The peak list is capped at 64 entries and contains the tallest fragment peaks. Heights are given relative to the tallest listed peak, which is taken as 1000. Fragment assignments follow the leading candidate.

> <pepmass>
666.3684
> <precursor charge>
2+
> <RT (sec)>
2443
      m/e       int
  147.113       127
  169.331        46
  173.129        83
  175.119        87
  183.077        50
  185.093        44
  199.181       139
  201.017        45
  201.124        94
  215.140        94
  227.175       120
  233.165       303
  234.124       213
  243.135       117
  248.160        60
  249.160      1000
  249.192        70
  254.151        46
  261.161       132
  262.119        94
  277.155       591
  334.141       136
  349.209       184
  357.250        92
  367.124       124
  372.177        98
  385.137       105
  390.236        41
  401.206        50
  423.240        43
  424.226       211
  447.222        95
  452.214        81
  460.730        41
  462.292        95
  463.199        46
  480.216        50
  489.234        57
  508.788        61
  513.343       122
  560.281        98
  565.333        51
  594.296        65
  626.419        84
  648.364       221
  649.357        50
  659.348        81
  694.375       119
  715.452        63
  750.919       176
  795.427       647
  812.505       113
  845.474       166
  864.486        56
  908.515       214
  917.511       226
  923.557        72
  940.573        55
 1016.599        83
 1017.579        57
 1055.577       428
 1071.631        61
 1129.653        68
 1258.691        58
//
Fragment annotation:
147.113: y1 +K
248.160: y2 +T
349.209: y3 +T
462.292: y4 +I
648.364: y6 +GE
795.427: y7 +F
908.515: y8 +I
1055.577: y9 +F
277.155: b2 +YI
424.226: b3 +F
249.160: a2
215.140: internal-IT
233.165: internal-IF-28
243.135: internal-EI
261.161: internal-IF
334.141: internal-FGE
401.206: internal-GEIT
447.222: internal-IFGE
Plausible peptides:
1. YIFIFGEITTK 99%
Mods: none
Elemental formula: C66H98N12O17
Calculated monoisotopic mass: 1330.7173 Da
Matched intensity: 55%
Bonds covered: 8 of 10
Precursor neutral mass: 1330.722 Da
Termini: one end was not made by the enzyme

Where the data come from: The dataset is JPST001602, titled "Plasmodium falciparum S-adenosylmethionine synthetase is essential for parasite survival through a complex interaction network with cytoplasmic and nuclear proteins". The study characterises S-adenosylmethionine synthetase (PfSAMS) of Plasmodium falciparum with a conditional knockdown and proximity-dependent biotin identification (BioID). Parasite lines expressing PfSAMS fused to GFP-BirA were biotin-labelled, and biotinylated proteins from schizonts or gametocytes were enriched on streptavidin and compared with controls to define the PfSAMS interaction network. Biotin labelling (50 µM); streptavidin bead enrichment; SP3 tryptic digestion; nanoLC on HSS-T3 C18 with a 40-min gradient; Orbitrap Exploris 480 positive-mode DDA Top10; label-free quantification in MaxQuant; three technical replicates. Conditions of this sample: organism: Plasmodium falciparum; strain: NF54; extract: streptavidin pull-down of biotinylated proteins; method: nanoLC-MS/MS Orbitrap Exploris 480 DDA positive mode. Cleavage enzyme: trypsin. Note that fragmentation was by HCD.